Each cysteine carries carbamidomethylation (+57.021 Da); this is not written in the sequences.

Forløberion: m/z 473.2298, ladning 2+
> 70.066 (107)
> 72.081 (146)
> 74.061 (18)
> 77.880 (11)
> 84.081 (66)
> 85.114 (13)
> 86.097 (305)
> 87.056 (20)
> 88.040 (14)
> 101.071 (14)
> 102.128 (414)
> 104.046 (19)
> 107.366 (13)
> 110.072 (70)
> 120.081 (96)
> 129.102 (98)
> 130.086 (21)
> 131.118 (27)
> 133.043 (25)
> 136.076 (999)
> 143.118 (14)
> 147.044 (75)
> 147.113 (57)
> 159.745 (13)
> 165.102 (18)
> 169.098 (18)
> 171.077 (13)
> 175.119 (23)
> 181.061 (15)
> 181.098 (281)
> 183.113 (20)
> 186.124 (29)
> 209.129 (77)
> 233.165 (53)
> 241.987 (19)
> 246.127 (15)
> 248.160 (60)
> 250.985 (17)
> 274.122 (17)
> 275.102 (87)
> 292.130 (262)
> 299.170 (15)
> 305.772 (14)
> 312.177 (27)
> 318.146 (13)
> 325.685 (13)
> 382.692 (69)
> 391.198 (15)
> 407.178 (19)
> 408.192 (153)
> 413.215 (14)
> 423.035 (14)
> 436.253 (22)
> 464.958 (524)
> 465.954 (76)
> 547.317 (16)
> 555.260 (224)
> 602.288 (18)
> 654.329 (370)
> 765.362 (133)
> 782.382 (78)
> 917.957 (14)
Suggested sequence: YQVFCTK
Match probability: 99%
Alternatives: none in contention
Matched intensity: 55%; Measured neutral mass: 944.445 Da; Order not fixed by the main ion series: none
Marked peaks:
72.081 → Imm-V
74.061 → Imm-T
84.081 → Imm-K-17
101.071 → Imm-Q
120.081 → Imm-F
129.102 → y1-18
130.086 → y1-17
133.043 → Imm-C(cam)
136.076 → Imm-Y
147.113 → y1
248.160 → y2
274.122 → b2-18
275.102 → b2-17
292.130 → b2
382.692 → y6-18(2+)
391.198 → b3
407.178 → internal VFC
408.192 → y3
555.260 → y4
654.329 → y5
765.362 → y6-17
782.382 → y6

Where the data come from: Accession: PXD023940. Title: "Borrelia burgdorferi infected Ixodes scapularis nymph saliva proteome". The study identifies saliva proteins secreted by Ixodes scapularis nymph ticks, uninfected or infected with Borrelia burgdorferi, to find candidates linked to Lyme disease transmission. Saliva was collected non-invasively from unfed nymphs, from nymphs fed on rabbits every 12 h through 72 h, and from replete-fed nymphs. Each time point was analysed by LC-MS/MS in triplicate. Saliva collected into 2% pilocarpine-PBS; about 2 µg protein digested in-solution with trypsin in 2 M urea, reduced with TCEP, alkylated with iodoacetamide; nanoflow LC-MS/MS on a Q Exactive; spectral counting (NSAF). The sample: organism: Ixodes scapularis; material: saliva. Peptides were produced with trypsin as the protease. Note that the instrument was Q Exactive.